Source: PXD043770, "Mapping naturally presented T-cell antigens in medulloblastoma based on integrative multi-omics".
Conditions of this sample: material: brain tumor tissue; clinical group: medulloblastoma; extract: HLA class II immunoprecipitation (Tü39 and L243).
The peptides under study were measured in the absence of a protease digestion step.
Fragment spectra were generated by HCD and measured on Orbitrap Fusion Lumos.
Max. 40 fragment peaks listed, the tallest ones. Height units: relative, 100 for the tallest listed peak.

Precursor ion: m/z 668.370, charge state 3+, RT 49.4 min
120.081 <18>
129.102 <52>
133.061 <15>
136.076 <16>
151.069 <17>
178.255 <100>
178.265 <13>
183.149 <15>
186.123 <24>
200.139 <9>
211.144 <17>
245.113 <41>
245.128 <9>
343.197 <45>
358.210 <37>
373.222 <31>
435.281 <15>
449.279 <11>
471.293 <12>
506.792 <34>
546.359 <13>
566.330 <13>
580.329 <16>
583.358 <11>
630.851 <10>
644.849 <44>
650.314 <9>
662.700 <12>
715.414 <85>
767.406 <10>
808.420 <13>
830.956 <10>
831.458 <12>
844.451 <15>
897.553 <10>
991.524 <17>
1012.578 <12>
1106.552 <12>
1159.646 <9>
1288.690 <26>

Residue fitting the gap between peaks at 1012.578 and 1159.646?
The residue mass of phenylalanine (F) is 147.068, which matches the gap of 147.068.

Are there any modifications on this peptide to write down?
Negative.

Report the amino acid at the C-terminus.
Asparagine, written N.

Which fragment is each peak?
120.081 Imm-F, 133.061 y1, 183.149 PI-CO internal, 186.123 b2, 211.144 PI internal, 245.128 PF internal, 343.197 y3, 358.210 y6++, 373.222 PFK internal, 449.279 b8++, 471.293 y4, 506.792 b9++, 580.329 b10++, 583.358 PFKPI internal, 644.849 b11++, 662.700 p-NH3+++, 715.414 y6, 830.956 b14++, 831.458 b14++ 13C, 844.451 y7, 897.553 b8, 991.524 y8, 1012.578 b9, 1106.552 y9, 1159.646 b10, 1288.690 b11

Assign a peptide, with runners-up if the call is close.
GKEKKVNIDFEPFKPIN (0.99)

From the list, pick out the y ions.
y1, y3, y4, y6, y7, y8 and y9.

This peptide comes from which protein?
Eukaryotic peptide chain release factor subunit 1 (ETF1, P62495), residues 105 to 121.